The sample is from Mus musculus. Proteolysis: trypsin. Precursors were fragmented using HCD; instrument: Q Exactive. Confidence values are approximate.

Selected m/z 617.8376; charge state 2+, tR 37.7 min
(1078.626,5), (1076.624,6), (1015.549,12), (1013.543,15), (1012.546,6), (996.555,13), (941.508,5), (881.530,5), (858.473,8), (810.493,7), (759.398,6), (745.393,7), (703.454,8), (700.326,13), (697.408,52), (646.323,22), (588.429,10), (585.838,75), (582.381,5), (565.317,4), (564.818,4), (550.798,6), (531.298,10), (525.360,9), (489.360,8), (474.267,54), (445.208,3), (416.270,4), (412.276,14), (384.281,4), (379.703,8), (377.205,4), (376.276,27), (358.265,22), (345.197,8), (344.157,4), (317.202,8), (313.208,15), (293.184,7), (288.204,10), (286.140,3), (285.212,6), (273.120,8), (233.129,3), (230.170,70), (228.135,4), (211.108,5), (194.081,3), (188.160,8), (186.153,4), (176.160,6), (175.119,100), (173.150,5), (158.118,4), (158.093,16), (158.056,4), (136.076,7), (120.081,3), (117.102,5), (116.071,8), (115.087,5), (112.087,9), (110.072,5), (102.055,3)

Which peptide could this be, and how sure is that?
[TMT6plex]-M[Oxidation]VLGDIADR (99%)

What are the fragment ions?
112.087 (R-NH3 immonium); 158.093 (y1-NH3); 175.119 (y1); 230.170 (whole tag); 273.120 (y2-NH3); 286.140 (LGD internal); 344.157 (y3-NH3); 377.205 (b1); 412.276 (b2-CH4SO); 474.267 (y4); 525.360 (b3-CH4SO); 582.381 (b4-CH4SO); 585.838 (prec-CH4SO++); 646.323 (y6); 697.408 (b5-CH4SO); 759.398 (y7); 810.493 (b6-CH4SO); 858.473 (y8); 881.530 (b7-CH4SO); 996.555 (b8-CH4SO)
Apparently also in the isolation window: [TMT6plex]-SVDDVIK[TMT6plex], charge 2, m/z 617.38; its peaks: 376.276 (y1); 416.270 (b2); 489.360 (y2); 531.298 (b3); 588.429 (y3); 703.454 (y4); 745.393 (b5)